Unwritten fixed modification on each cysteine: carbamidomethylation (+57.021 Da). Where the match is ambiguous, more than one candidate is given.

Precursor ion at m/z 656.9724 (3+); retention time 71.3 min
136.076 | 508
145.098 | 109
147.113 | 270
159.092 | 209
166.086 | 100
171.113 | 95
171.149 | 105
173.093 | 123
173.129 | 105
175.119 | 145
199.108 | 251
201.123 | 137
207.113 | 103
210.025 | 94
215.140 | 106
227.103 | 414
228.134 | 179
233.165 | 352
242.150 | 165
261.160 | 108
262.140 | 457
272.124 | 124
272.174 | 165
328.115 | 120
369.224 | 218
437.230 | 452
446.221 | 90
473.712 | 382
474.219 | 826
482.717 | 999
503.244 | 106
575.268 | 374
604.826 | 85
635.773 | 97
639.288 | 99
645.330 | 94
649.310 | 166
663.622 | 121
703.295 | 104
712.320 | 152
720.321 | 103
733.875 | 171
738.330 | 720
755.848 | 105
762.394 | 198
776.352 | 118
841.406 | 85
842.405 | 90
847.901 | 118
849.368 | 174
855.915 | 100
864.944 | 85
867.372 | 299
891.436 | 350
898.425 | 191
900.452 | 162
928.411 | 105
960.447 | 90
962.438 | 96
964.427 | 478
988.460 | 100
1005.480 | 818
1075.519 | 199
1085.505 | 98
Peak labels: 482.72 = y8++, 474.22 = y4+, 1005.48 = b8+, 738.33 = y6+, 136.08 = immonium Y, 964.43 = y8+, 262.14 = y2+, 437.23 = b3+, 227.10 = internal PE, 473.71 = y8-H2O++, 575.27 = y5+, 891.44 = b7+, 867.37 = y7+, 147.11 = y1+, 199.11 = internal TP, 159.09 = immonium W, 762.39 = b6+, 849.37 = y7-H2O+, 649.31 = b5+, 272.17 = a2+, 328.12 = internal PDD, 503.24 = b8++, 703.30 = internal PEYTPD, 720.32 = y6-H2O+, 988.46 = b8-NH3+, 1085.51 = b9-NH3+, 171.11 = internal TP-CO, 446.22 = b7++
Peptide call: WIHPDIENPEYTPDDK - confident
Chemical formula: C89H125N21O30; Calculated mass: 1967.8901 Da; Precursor mass error: +2.7 ppm; Share of listed intensity explained: 67%; Cleavages seen: 11 of 15; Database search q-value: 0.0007; Measured neutral mass: 1967.895 Da; Residues the ladder does not order: W1-H3, P4-D5, P13-D14

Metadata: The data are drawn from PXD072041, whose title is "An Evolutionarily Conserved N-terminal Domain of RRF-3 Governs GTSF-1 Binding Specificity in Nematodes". Organisms in this study: Caenorhabditis briggsae and Pristionchus pacificus. Sample conditions: material: whole animals (gravid adults); genotype: wild type; treatment: IgG control (rabbit IgG); time: adult; extract: immunoprecipitation. enzyme=trypsin. Run on Q Exactive Plus, fragmented with HCD.